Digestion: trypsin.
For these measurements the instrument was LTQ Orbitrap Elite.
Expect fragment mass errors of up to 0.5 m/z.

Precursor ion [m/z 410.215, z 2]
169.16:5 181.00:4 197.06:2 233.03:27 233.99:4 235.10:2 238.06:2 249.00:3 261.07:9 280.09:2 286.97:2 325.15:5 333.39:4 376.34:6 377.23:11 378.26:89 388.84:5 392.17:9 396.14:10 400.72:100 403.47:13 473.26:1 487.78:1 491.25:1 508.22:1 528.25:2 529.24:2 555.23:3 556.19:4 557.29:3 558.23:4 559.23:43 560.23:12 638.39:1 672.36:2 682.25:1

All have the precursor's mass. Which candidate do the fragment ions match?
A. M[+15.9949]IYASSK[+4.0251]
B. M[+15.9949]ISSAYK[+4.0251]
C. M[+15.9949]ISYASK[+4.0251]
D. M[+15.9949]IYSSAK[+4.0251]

Selected: A, M[+15.9949]IYASSK[+4.0251]. Looking at matched b and y ions, we get 7 for A, 4 for B, 5 for C and 5 for D.

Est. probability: 0.99
Peak identities: {"y2 +SK[+4.0251]": 238.06, "y3 +S": 325.15, "y5 +YA": 559.23, "y5^2": 280.09, "y6 +I": 672.36, "b2 +M[+15.9949]I": 261.07, "a2": 233.03, "y4 or a3": 396.14, "precursor-18^2": 400.72, "y5+i": 560.23}